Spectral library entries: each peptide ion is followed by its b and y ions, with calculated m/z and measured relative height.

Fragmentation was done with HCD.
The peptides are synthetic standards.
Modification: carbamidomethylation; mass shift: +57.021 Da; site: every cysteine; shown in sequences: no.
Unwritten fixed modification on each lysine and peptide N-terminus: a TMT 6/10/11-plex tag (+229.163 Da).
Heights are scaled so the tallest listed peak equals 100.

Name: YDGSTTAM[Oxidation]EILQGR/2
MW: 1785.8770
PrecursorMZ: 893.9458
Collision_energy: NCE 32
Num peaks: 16
175.119 3 y1
360.199 1 y3
393.234 4 b1
508.260 11 b2
565.282 1 b3
586.367 4 y5
652.314 2 b4
715.410 1 y6
753.362 1 b5
854.409 2 b6
862.445 100 y7
925.446 3 b7
1201.524 2 b9
1279.631 2 y12
1314.609 2 b10
1394.658 1 y13

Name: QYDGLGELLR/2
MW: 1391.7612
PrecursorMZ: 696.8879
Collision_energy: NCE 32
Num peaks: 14
175.119 46 y1
358.229 31 b1
401.287 23 y3
521.292 8 b2
636.319 85 b3
693.341 8 b4
757.457 100 y7
806.425 15 b5
863.446 15 b6
872.484 15 y8
992.489 54 b7
1035.547 31 y9
1105.573 31 b8
1218.657 23 b9

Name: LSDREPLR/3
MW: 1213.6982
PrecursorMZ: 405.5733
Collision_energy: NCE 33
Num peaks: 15
175.119 100 y1
193.132 16 y3++
288.203 12 y2
335.703 98 y5++
343.254 24 b1
351.211 43 b4++
385.256 91 y3
393.217 7 y6++
415.732 63 b5++
430.286 22 b2
436.733 14 y7++
464.258 24 b6++
514.298 31 y4
520.801 43 b7++
545.313 64 b3

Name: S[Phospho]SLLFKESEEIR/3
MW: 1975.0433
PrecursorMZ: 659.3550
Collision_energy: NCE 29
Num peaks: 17
175.119 39 y1
288.203 100 y2
397.169 13 b1
417.246 10 y3
546.288 3 y4
560.314 9 y7++
607.851 11 b6++
633.848 17 y8++
672.372 19 b7++
690.390 17 y9++
710.369 8 b4
715.888 3 b8++
746.932 8 y10++
780.410 10 b9++
790.448 22 y11++
844.931 54 b10++
901.473 9 b11++

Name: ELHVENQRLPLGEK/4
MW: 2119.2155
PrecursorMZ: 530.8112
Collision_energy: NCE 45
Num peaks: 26
305.182 27 b3++
354.716 3 b4++
359.213 89 b1
376.276 23 y1
386.742 1 y5++
412.561 11 b8+++
419.237 5 b5++
472.297 100 b2
476.258 6 b6++
505.318 7 y2
521.335 2 y7++
540.288 4 b7++
562.340 32 y3
585.364 3 y8++
609.356 33 b3
618.338 9 b8++
642.385 9 y9++
675.424 10 y4
706.907 12 y10++
708.424 4 b4
756.441 6 y11++
772.477 25 y5
837.467 3 b5
885.561 6 y6
951.510 2 b6
1079.568 1 b7

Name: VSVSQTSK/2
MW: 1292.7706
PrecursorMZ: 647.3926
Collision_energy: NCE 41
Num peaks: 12
329.239 60 b1
376.276 86 y1
416.271 80 b2
463.308 53 y2
515.339 48 b3
564.355 57 y3
602.371 17 b4
730.430 21 b5
779.446 80 y5
831.477 19 b6
878.514 16 y6
965.547 100 y7

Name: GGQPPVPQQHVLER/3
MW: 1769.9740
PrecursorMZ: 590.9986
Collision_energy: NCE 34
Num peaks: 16
175.119 6 y1
304.162 2 y2
327.190 2 y5++
344.213 2 b2
417.246 5 y3
455.249 2 y7++
472.272 100 b3
503.775 27 y8++
516.314 5 y4
569.324 4 b4
650.362 2 y11++
653.373 8 y5
765.446 16 b6
781.432 7 y6
909.490 3 y7
1006.543 23 y8

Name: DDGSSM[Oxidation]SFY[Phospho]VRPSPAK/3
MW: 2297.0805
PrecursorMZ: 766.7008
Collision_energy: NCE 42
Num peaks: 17
345.197 35 b1
376.276 58 y1
442.779 82 y6++
447.313 7 y2
460.224 64 b2
492.314 12 y7++
517.246 18 b3
544.366 9 y3
604.278 27 b4
613.828 6 y8++
687.363 18 y9++
691.310 39 b5
728.450 16 y5
838.345 10 b6
884.552 100 y6
925.377 16 b7
983.620 13 y7

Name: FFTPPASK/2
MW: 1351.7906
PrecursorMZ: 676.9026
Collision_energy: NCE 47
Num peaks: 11
316.202 4 y4++
364.729 2 y5++
376.276 21 y1
377.239 100 b1
463.308 26 y2
524.307 39 b2
534.345 13 y3
625.355 12 b3
631.398 36 y4
728.450 27 y5
829.498 2 y6

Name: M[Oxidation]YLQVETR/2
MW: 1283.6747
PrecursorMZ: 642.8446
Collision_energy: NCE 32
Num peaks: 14
175.119 33 y1
276.167 100 y2
377.206 7 b1
405.209 5 y3
504.278 5 y4
540.269 5 b2
632.336 7 y5
653.353 7 b3
745.420 10 y6
781.412 12 b4
880.480 7 b5
908.484 24 y7
1009.523 21 b6
1110.570 5 b7